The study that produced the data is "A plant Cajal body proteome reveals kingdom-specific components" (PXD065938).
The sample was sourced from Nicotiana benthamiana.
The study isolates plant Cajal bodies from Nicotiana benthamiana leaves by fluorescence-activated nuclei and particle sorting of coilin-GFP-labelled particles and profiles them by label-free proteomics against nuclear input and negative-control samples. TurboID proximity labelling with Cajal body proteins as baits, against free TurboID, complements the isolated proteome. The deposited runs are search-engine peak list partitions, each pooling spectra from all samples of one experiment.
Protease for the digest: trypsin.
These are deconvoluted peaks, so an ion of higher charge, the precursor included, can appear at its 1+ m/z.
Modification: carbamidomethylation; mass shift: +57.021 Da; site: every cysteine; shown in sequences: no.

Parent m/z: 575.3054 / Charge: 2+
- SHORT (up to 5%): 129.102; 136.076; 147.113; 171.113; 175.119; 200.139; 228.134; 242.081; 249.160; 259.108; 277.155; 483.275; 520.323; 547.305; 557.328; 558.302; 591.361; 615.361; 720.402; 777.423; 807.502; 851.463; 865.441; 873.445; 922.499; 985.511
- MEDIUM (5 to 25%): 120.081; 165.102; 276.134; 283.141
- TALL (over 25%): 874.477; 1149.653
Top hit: FQPGEAFVVR
Conf.: 99%
Modified residues: none
Elemental formula: C54H80N14O14
Monoisotopic mass: 1148.5978 Da
Matched intensity: 41%
Backbone bonds with an ion: 6 of 9
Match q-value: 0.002
Neutral mass: 1148.596 Da
Specificity: one end was not made by the enzyme
Order not shown by the fragments: F1-Q2, F7-V9
Fragment ions: {"imm(F)": 120.081, "y1": 175.119, "b2-17": 259.108, "b2": 276.134, "int QPG": 283.141, "y4": 520.323, "y5": 591.361, "y6": 720.402, "y7": 777.423, "y8": 874.477, "y9-17": 985.511}